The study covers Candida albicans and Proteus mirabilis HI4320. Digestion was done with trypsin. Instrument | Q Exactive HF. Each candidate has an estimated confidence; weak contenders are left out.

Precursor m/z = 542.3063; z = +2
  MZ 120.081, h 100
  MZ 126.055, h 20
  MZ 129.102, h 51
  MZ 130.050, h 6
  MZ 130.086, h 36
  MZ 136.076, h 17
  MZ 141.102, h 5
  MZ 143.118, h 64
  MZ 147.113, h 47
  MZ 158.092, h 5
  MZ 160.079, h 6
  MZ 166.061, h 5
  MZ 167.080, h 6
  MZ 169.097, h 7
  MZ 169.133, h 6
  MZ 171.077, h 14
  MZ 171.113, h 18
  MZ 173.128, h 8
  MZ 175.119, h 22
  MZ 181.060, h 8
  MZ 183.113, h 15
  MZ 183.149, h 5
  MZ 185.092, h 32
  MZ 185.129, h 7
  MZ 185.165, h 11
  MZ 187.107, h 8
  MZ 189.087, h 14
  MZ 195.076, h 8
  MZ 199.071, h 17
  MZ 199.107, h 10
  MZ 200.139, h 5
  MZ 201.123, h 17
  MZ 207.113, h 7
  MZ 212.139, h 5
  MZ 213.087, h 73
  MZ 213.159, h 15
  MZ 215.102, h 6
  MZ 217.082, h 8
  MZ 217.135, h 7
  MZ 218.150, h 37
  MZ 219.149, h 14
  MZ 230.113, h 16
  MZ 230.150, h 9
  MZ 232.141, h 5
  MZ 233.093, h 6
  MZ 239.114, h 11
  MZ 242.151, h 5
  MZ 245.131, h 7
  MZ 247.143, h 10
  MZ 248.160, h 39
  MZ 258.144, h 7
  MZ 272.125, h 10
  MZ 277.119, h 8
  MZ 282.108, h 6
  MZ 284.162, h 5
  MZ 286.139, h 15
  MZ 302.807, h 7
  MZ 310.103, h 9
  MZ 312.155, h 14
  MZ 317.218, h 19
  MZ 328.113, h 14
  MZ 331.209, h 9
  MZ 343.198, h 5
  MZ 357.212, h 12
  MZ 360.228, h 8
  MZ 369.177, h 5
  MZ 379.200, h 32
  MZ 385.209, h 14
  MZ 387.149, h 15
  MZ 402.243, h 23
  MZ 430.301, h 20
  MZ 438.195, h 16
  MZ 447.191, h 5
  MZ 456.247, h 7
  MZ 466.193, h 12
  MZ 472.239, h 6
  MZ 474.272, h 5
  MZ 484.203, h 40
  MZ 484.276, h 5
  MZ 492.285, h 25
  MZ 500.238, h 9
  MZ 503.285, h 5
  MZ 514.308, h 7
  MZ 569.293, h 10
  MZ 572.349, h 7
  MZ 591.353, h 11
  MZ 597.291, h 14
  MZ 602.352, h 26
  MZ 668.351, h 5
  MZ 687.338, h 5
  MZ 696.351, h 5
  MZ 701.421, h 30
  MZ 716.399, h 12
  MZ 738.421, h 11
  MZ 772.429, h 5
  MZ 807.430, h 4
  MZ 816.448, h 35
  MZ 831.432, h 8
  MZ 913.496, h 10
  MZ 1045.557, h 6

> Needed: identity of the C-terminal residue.
Lysine (K)

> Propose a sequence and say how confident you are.
AVPDVGDIVAK
Posterior probability: 99%

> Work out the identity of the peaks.
  147.113 y1
  218.150 y2
  317.218 y3
  430.301 y4
  602.352 y6
  701.421 y7
  816.448 y8
  913.496 y9
  171.113 b2
  129.102 y1-H2O
  130.086 y1-NH3
  200.139 y2-H2O
  201.123 y2-NH3
  143.118 a2
  272.125 int. DVG
  286.139 int. GDI
  312.155 int. VPD
  369.177 int. PDVG
  385.209 int. VGDI
  387.149 int. DVGD
  484.203 int. PDVGD
  597.291 int. PDVGDI
Further peaks fit a co-eluting peptide: ESEFVLMTK [z=2] - b2 217.082, y2 248.160, y3 379.200, y4 492.285, y5 591.353, y6 738.421